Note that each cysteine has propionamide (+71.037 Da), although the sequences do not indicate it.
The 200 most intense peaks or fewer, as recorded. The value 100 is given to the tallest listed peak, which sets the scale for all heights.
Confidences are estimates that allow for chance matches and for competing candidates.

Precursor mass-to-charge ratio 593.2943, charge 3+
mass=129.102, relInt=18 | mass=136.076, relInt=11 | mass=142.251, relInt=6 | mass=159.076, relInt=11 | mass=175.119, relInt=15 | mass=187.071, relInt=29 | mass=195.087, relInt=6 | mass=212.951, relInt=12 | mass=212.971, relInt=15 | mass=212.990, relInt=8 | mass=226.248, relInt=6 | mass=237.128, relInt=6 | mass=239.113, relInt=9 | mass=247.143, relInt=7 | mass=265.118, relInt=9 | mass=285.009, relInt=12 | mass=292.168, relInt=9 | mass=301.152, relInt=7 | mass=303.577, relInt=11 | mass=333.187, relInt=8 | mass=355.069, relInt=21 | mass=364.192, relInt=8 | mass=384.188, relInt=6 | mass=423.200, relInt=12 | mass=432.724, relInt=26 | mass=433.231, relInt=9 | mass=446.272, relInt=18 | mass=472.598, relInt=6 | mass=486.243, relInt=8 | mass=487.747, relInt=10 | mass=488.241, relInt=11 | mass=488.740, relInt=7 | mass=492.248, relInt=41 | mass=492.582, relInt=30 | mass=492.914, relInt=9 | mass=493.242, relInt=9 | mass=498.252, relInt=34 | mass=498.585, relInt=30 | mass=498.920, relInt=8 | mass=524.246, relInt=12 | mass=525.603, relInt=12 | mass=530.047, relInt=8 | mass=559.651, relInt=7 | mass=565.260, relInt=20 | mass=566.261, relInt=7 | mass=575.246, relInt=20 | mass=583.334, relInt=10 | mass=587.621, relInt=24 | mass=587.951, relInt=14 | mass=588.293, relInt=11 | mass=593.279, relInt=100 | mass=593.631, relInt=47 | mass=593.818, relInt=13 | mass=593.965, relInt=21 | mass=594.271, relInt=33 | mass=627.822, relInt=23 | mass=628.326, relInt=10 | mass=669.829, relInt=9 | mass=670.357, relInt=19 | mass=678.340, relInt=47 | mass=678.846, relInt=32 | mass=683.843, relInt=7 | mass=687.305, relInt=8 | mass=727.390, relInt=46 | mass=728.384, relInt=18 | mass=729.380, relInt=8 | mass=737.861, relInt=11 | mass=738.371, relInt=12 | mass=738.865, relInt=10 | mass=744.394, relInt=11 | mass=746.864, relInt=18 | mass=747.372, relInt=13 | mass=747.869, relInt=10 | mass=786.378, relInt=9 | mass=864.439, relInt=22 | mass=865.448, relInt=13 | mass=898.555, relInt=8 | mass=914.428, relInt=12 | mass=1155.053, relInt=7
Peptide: N[Deamidated]AVHTYVQHGSHLSAR
Estimated probability: 98%
Other possibilities: n/a
Modified residues: deamidation on N1
Molecular formula: C76H116N26O24
Monoisotopic mass: 1776.8656 Da
Explained intensity: 54%
Bond coverage: 13 of 15
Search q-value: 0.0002
Protein match: Catalase (CAT, P00432)
Measured neutral mass: 1776.861 Da
Stretches of unproven order: N1-A2, S14-A15
Explained peaks:
- 136.076: immonium Y
- 159.076: a2
- 175.119: y1
- 187.071: b2
- 195.087: int(HG)
- 239.113: int(HT)
- 265.118: int(TY)
- 292.168: y5^2
- 333.187: y3
- 364.192: y7^2
- 423.200: b4
- 432.724: y8^2
- 446.272: y4
- 487.747: y9-18^2
- 488.241: y9-17^2
- 488.740: y9-17^2+i
- 492.248: int(TYVQ)
- 498.252: y13^3
- 498.585: y13^3+i
- 498.920: y13^3+2i
- 524.246: b5
- 583.334: y5
- 587.621: p-17^3
- 587.951: p-17^3+i
- 627.822: y11^2
- 628.326: y11^2+i
- 669.829: y12-17^2
- 670.357: y6
- 678.340: y12^2
- 678.846: y12^2+i
- 687.305: b6
- 727.390: y7
- 737.861: y13-18^2
- 738.371: y13-17^2
- 746.864: y13^2
- 747.372: y13^2+i
- 747.869: y13^2+2i
- 786.378: b7
- 864.439: y8
- 865.448: y8+i
- 914.428: b8

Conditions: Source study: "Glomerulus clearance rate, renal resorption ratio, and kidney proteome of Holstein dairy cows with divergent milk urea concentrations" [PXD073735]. Sample from Bos taurus. The study asks why Holstein dairy cows with high milk urea concentrations have lower renal clearance of urea, uric acid and creatinine. It compares renal clearance and the kidney cortex and medulla proteome of 9 high-milk-urea cows with 9 low-milk-urea cows kept on the same diet. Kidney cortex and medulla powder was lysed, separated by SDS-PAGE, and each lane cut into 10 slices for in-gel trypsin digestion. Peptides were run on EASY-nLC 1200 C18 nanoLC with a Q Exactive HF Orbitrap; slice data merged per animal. Experimental condition: strain: German Holstein; material: kidney cortex and medulla; medium: total mixed ration, 15% crude protein. Enzyme used for proteolysis: trypsin. The measurements were made on Q Exactive HF.